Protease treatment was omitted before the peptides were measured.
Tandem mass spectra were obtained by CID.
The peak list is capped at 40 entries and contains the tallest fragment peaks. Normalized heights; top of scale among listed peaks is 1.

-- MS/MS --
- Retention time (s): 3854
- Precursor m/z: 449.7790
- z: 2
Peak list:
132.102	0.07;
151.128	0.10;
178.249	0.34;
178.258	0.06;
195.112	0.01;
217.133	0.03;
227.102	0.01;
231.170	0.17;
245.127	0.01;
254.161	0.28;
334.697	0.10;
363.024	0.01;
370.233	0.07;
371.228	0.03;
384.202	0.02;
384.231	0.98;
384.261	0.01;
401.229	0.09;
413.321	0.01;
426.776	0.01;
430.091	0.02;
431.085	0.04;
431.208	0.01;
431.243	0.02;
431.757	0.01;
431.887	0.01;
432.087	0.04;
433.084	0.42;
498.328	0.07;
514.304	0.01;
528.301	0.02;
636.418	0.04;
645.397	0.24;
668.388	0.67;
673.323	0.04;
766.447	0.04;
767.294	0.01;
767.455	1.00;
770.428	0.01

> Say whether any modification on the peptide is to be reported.
None to report.

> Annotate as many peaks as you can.
132.102 (y1), 217.133 (PF-CO internal), 231.170 (y2), 245.127 (PF internal), 254.161 (b2), 334.697 (b6++), 384.202 (b3-NH3), 384.231 (b7++), 401.229 (b3), 498.328 (y5), 645.397 (y6), 668.388 (b6), 767.455 (b7)

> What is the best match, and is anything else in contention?
#1 RPFPGLVI (confidence 90%)

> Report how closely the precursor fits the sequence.
Calc. m/z 449.7791, error -0.2 ppm.

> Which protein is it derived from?
General transcription factor II-I (GTF2I, P78347), residues 942 to 949.